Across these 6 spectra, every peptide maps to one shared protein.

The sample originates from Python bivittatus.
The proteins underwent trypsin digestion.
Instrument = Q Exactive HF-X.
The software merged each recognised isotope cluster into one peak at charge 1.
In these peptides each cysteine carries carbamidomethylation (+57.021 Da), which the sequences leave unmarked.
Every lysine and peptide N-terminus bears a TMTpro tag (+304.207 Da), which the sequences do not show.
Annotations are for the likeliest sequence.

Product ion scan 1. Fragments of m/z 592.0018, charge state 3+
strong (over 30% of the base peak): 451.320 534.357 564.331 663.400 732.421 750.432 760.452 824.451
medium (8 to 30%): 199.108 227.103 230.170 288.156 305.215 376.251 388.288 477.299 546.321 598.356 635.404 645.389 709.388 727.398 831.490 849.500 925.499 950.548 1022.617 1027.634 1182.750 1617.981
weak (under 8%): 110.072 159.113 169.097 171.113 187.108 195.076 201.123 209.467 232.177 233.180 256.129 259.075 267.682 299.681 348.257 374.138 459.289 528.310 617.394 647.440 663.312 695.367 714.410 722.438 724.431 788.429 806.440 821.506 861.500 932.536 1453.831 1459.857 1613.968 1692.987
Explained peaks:
451.320,y1
598.356,y2
299.681,y2++
727.398,y3
824.451,y4
925.499,y5
376.251,b1
477.299,b2
564.331,b3
663.400,b4
750.432,b5
849.500,b6
950.548,b7
534.357,y2-CH4SO
267.682,y2-CH4SO++
709.388,y3-H2O
760.452,y4-CH4SO
806.440,y4-H2O
861.500,y5-CH4SO
459.289,b2-H2O
546.321,b3-H2O
645.389,b4-H2O
732.421,b5-H2O
831.490,b6-H2O
932.536,b7-H2O
348.257,a1
635.404,a4
722.438,a5
821.506,a6
159.113,int(SV-CO)
169.097,int(SV-H2O)
171.113,int(TP-CO)
187.108,int(SV)
199.108,int(TP)
201.123,int(VT)
227.103,int(PE)
288.156,int(TSV)
374.138,int(PEM(+15.99))
305.215,whole tag
Assignment: ATSVSVTPEM(+15.99)K (0.99)

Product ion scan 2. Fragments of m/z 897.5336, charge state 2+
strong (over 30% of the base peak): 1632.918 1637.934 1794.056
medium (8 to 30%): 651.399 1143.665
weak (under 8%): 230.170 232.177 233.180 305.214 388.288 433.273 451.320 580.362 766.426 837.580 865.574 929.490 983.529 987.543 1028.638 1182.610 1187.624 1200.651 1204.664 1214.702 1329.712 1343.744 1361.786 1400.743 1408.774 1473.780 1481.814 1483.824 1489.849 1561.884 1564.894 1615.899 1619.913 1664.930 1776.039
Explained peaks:
451.320,y1
580.362,y2
651.399,y3
766.426,y4
929.490,y5
1361.786,y6
433.273,b1
865.574,b2
1028.638,b3
1143.665,b4
1214.702,b5
1343.744,b6
837.580,a2
1794.056,p
305.214,whole tag
Assignment: QKYDAEK (0.99)

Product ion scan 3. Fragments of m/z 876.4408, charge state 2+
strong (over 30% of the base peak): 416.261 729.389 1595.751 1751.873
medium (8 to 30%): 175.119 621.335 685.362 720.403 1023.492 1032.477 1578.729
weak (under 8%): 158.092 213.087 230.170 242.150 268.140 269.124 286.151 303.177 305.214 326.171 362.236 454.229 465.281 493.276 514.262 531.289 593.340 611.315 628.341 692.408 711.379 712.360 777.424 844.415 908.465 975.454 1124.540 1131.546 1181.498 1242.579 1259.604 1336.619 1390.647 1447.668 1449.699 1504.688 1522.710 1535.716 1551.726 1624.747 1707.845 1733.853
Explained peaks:
175.119,y1
303.177,y2
416.261,y3
531.289,y4
628.341,y5
729.389,y6
844.415,y7
975.454,y8
1032.477,y9
1131.546,y10
1259.604,y11
1390.647,y12
362.236,b1
493.276,b2
621.335,b3
720.403,b4
777.424,b5
908.465,b6
1023.492,b7
1124.540,b8
1336.619,b10
1449.699,b11
158.092,y1-NH3
286.151,y2-NH3
514.262,y4-NH3
611.315,y5-NH3
711.379,y6-H2O
712.360,y6-NH3
1242.579,y11-NH3
465.281,a2
593.340,a3
692.408,a4
1751.873,p
213.087,int(PD)
242.150,int(IQ)
326.171,int(PDI)
454.229,int(PDIQ)
305.214,whole tag
Assignment: GMQVGMDTPDIQR (0.99)

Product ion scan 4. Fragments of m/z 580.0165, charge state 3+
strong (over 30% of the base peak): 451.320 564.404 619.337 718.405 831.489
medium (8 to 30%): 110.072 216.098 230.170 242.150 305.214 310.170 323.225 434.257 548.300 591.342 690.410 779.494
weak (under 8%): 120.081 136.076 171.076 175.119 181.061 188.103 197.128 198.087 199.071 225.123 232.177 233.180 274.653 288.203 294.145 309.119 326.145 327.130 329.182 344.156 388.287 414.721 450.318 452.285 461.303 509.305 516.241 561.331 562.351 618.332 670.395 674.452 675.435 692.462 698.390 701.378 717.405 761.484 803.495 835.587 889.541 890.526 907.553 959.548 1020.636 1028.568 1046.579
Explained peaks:
451.320,y1
564.404,y2
692.462,y3
779.494,y4
907.553,y5
1020.636,y6
434.257,b1
548.300,b2
619.337,b3
718.405,b4
831.489,b5
959.548,b6
1046.579,b7
674.452,y3-H2O
675.435,y3-NH3
761.484,y4-H2O
889.541,y5-H2O
890.526,y5-NH3
701.378,b4-NH3
1028.568,b7-H2O
591.342,a3
690.410,a4
803.495,a5
188.103,int(QS-CO)
198.087,int(QS-H2O)
216.098,int(QS)
242.150,int(LQ)
326.145,int(QSQ-H2O)
329.182,int(LQS)
344.156,int(QSQ)
305.214,whole tag
Assignment: ENAVLQSQIK (0.99)

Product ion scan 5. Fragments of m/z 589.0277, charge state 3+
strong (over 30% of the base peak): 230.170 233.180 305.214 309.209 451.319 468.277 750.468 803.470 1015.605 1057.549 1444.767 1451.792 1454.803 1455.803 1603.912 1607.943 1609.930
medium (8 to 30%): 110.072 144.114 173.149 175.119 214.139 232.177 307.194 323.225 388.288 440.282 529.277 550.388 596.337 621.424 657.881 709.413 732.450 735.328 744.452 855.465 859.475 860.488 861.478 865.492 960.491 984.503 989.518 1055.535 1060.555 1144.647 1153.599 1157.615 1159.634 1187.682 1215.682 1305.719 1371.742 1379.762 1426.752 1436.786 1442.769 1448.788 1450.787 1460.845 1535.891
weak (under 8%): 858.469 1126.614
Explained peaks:
451.319,y1
550.388,y2
621.424,y3
750.468,y4
865.492,y5
468.277,b1
1015.605,b3
1144.647,b4
1215.682,b5
657.881,b6++
732.450,y4-H2O
440.282,a1
1187.682,a5
305.214,whole tag
Assignment: YKDEAVK (0.99)

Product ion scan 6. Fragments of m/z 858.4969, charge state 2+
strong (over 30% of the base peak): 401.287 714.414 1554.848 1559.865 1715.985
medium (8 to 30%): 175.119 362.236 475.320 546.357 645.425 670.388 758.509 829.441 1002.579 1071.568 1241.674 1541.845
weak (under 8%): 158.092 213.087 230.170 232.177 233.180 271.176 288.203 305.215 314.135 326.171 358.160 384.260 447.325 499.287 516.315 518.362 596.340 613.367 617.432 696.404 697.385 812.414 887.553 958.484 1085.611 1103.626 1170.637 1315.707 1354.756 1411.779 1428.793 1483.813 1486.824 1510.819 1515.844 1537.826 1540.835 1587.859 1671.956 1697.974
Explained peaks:
175.119,y1
288.203,y2
401.287,y3
516.315,y4
613.367,y5
714.414,y6
829.441,y7
958.484,y8
1071.568,y9
1170.637,y10
1241.674,y11
1354.756,y12
362.236,b1
475.320,b2
546.357,b3
645.425,b4
758.509,b5
887.553,b6
1002.579,b7
1103.626,b8
1315.707,b10
1428.793,b11
158.092,y1-NH3
271.176,y2-NH3
384.260,y3-NH3
499.287,y4-NH3
596.340,y5-NH3
696.404,y6-H2O
697.385,y6-NH3
812.414,y7-NH3
1085.611,b8-H2O
447.325,a2
518.362,a3
617.432,a4
1715.985,p
213.087,int(PD)
314.135,int(DTP)
326.171,int(PDL)
358.160,int(LED)
305.215,whole tag
Assignment: GLAVLEDTPDLIR (0.99)

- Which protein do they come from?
  Nebulette isoform X1 (NEBL, A0A9F2NVJ8).

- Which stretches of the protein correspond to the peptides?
  QKYDAEK (127-133), ENAVLQSQIK (327-336), GLAVLEDTPDLIR (422-434), GMQVGMDTPDIQR (533-545), YKDEAVK (595-601), ATSVSVTPEMK (668-678).

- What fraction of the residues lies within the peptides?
  6% coverage, from 61 of 983 residues.